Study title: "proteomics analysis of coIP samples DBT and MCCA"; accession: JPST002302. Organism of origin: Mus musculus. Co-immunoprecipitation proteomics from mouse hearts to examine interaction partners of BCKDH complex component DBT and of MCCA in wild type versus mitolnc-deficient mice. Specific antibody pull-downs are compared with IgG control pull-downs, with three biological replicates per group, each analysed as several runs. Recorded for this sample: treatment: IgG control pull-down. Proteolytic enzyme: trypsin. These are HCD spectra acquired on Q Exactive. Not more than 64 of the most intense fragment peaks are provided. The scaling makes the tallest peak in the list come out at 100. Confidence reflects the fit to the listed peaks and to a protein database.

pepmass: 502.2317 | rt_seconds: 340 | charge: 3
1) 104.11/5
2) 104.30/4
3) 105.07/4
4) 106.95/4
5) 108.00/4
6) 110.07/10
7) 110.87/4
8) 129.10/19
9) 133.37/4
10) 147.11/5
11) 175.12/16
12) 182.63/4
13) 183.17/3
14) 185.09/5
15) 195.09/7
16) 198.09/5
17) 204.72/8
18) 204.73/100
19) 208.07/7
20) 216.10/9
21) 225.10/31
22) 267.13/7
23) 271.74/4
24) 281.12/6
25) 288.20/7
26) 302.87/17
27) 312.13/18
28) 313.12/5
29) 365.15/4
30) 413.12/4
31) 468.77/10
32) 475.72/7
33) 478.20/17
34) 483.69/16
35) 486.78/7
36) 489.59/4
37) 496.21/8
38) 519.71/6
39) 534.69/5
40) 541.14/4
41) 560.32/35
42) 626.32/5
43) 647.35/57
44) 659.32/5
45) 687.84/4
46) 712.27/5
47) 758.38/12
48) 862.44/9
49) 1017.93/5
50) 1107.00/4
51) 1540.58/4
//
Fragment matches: 110.07 is H immonium; 175.12 is y1; 185.09 is internal-SP; 198.09 is internal-SQ-H2O; 216.10 is internal-SQ; 225.10 is b2; 288.20 is y2; 312.13 is b3; 313.12 is b6-H2O++; 478.20 is b5-H2O; 496.21 is b5; 560.32 is y5; 647.35 is y6; 712.27 is b7-H2O; 758.38 is y7-NH3; 862.44 is y8
Best hit: SHSPSM[Oxidation]SQSGSQLR, 99%
PTMs: oxidation on M6
Chemical formula: C58H97N21O24S
Calculated monoisotopic mass: 1503.6736 Da
Bonds covered: 8 of 13
Organism: Mus musculus
Order not shown by the fragments: S1-H2, P4-S5, S7-Q8, G10-Q12